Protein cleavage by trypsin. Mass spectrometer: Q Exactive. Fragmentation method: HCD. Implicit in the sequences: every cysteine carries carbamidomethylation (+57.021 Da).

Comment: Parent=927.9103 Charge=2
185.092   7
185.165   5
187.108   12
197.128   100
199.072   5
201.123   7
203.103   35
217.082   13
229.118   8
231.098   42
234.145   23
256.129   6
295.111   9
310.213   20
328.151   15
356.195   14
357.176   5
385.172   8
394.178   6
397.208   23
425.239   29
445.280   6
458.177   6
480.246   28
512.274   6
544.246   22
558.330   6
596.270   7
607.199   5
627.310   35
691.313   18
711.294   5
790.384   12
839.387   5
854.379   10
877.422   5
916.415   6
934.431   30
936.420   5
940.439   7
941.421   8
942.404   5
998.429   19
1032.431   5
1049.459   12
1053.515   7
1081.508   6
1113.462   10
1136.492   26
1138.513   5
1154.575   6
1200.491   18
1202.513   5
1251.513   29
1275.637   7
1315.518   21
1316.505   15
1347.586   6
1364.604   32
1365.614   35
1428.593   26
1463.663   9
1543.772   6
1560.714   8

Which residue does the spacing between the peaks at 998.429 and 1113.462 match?
The gap equals 115.033 and corresponds to aspartate (D), which has a residue mass of 115.027.

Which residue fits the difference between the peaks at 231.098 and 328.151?
Measured gap 97.053 versus residue mass 97.053: a match to proline (P).

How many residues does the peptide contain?
A total of 16 residues.

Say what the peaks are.
234.145 y2 +SK; 397.208 y3 +Y; 544.246 y4 +M(ox); 691.313 y5 +F; 854.379 y6 +Y; 998.429 y8 +GS; 1113.462 y9 +D; 1200.491 y10 +S; 1315.518 y11 +D; 1428.593 y12 +L; 231.098 b2 +TE; 328.151 b3 +P; 480.246 y4-CH4SO; 934.431 y8-CH4SO; 1049.459 y9-CH4SO; 1136.492 y10-CH4SO; 1251.513 y11-CH4SO; 1364.604 y12-CH4SO; 1463.663 y13-CH4SO; 1560.714 y14-CH4SO; 839.387 b8-H2O; 203.103 a2; 310.213 PVL internal; 425.239 PVLD internal; 458.177 YFM(ox) internal; 512.274 PVLDS internal; 1365.614 y12-CH4SO isotope

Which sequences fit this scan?
TEPVLDSDGSYFM(ox)YSK, confident

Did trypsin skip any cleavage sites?
No missed sites.

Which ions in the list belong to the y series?
y2, y3, y4, y5, y6, y8, y9, y10, y11 and y12.

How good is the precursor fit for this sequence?
+1.7 ppm, based on a calculated m/z of 927.9087.